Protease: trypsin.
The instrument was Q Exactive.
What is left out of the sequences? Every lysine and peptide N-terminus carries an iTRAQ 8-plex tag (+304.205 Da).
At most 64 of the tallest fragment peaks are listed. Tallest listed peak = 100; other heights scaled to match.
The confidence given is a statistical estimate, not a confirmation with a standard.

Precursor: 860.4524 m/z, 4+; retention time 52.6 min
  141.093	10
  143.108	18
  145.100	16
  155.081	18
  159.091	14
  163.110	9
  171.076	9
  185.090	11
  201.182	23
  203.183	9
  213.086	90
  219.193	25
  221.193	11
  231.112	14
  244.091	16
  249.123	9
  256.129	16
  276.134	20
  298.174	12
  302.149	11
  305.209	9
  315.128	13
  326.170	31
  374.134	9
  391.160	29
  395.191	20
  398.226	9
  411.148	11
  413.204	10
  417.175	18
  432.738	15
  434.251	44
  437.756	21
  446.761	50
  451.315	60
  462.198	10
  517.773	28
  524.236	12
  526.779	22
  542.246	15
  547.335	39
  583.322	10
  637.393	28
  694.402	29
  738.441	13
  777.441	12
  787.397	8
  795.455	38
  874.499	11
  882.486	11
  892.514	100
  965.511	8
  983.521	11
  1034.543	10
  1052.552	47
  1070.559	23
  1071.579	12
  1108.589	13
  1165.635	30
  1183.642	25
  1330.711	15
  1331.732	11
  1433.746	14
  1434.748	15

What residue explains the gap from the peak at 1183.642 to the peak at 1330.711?
The two peaks differ by 147.069; this matches phenylalanine (F), residue mass 147.068.

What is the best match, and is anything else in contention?
EIFTSTSIFQDAFTIPDISEPGTWK
How sure: 99%

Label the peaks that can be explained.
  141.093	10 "unknown"
  143.108	18 "unknown"
  145.100	16 "unknown"
  155.081	18 "int(PG)"
  159.091	14 "Imm-W"
  163.110	9 "unknown"
  171.076	9 "unknown"
  185.090	11 "int(PD-CO)"
  201.182	23 "unknown"
  203.183	9 "unknown"
  213.086	90 "int(PD)"
  219.193	25 "unknown"
  221.193	11 "unknown"
  231.112	14 "int(FT-H2O)"
  244.091	16 "int(QD)"
  249.123	9 "int(FT)"
  256.129	16 "int(PGT)"
  276.134	20 "int(FQ)"
  298.174	12 "unknown"
  302.149	11 "unknown"
  305.209	9 "whole tag"
  315.128	13 "int(QDA)"
  326.170	31 "int(IPD)"
  374.134	9 "unknown"
  391.160	29 "int(FQD)"
  395.191	20 "unknown"
  398.226	9 "unknown"
  411.148	11 "unknown"
  413.204	10 "unknown"
  417.175	18 "unknown"
  432.738	15 "unknown"
  434.251	44 "b1"
  437.756	21 "y5-H2O²⁺"
  446.761	50 "y5²⁺"
  451.315	60 "y1"
  462.198	10 "int(FQDA)"
  517.773	28 "unknown"
  524.236	12 "unknown"
  526.779	22 "unknown"
  542.246	15 "int(PDISE)"
  547.335	39 "b2"
  583.322	10 "unknown"
  637.393	28 "y2"
  694.402	29 "b3"
  738.441	13 "y3"
  777.441	12 "b4-H2O"
  787.397	8 "unknown"
  795.455	38 "b4"
  874.499	11 "y5-H2O"
  882.486	11 "b5"
  892.514	100 "y5"
  965.511	8 "b6-H2O"
  983.521	11 "b6"
  1034.543	10 "unknown"
  1052.552	47 "b7-H2O"
  1070.559	23 "b7"
  1071.579	12 "unknown"
  1108.589	13 "y7"
  1165.635	30 "b8-H2O"
  1183.642	25 "b8"
  1330.711	15 "b9"
  1331.732	11 "unknown"
  1433.746	14 "y10"
  1434.748	15 "y10 13C"